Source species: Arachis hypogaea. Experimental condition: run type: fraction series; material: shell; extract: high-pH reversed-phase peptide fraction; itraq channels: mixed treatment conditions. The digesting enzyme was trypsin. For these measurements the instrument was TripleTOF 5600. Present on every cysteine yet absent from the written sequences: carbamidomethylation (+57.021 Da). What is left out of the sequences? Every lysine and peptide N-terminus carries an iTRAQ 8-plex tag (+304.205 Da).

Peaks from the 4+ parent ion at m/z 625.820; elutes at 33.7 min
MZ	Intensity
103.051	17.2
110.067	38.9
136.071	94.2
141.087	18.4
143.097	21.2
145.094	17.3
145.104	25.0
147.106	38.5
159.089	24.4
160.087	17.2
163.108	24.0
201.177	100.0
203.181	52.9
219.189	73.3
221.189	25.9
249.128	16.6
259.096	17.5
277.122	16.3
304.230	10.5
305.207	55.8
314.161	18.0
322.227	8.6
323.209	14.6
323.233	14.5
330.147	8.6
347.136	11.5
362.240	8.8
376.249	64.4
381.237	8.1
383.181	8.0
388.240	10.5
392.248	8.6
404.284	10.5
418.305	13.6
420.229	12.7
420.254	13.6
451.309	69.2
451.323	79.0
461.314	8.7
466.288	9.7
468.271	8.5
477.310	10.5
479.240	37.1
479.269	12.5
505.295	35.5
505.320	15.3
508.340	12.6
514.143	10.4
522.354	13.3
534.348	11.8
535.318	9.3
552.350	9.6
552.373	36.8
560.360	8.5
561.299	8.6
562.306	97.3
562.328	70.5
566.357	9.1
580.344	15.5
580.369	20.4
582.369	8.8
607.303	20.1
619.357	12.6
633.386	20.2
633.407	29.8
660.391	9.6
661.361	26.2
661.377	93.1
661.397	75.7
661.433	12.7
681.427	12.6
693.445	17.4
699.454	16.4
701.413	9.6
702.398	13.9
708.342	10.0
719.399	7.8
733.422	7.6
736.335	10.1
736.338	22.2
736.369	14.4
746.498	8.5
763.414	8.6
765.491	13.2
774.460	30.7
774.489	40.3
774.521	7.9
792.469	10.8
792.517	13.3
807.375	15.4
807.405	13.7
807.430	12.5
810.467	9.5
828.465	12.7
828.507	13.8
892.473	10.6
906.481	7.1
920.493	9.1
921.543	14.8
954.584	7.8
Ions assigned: 451.323: y1+, 552.373: y2+, 828.465: y4+, 376.249: b1+, 505.295: b2+, 562.306: b3+, 661.377: b4+, 774.460: b5+, 921.543: b6+, 534.348: y2-H2O+, 681.427: y3-H2O+, 810.467: y4-H2O+, 633.386: a4+
Putative peptide: AEGVLFEDDGDGYEFTK (confidence 0.99)
Elemental formula: C98[13C]14H166N24[15N]2O38 | Theoretical neutral mass: 2499.2267 Da | Share of listed intensity explained: 23% | Bonds covered: 9 of 16 | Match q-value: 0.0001 | Source protein: DUF5110 domain-containing protein (Ahy_Scaffold1g107315, A0A444WVB5) | Observed mass: 2499.251 Da